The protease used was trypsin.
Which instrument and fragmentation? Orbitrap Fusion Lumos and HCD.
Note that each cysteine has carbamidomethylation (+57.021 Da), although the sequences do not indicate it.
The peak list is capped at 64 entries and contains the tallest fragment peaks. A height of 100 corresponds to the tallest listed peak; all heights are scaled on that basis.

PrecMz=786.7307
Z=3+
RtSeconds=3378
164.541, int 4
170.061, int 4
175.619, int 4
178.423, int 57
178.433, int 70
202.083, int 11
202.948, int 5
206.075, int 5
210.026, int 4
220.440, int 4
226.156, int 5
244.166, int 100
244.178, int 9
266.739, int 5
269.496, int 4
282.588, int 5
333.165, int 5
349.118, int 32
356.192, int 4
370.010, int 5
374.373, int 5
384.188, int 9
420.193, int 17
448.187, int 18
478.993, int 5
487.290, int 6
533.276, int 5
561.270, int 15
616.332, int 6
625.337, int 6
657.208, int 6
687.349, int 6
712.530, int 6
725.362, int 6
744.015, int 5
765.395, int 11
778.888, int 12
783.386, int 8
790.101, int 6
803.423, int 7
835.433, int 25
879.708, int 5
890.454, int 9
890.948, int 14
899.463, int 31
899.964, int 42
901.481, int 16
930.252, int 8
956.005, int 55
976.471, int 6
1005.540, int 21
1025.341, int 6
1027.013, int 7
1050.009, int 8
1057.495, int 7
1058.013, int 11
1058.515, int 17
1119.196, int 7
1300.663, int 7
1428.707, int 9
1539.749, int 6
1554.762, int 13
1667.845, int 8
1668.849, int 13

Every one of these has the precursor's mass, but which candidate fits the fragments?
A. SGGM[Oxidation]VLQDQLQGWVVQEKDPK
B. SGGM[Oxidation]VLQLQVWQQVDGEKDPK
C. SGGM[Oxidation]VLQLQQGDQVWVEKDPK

It's C: SGGM[Oxidation]VLQLQQGDQVWVEKDPK.

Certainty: high
Fragment ions:
202.083  b3
226.156  y2-H2O
244.166  y2
349.118  b4
384.188  b5-CH4SO
420.193  a5
448.187  b5
487.290  y4
533.276  a6
561.270  b6
616.332  y5
765.395  parent-CH4SO³⁺
778.888  y13²⁺
835.433  y14²⁺
890.454  y15-H2O²⁺
890.948  y15-NH3²⁺
899.463  y15²⁺
899.964  y15²⁺ iso1
901.481  y7
956.005  y16²⁺
1005.540  y17²⁺
1058.013  b19²⁺
1058.515  b19²⁺ iso1
1300.663  y11
1428.707  y12
1539.749  y13-NH3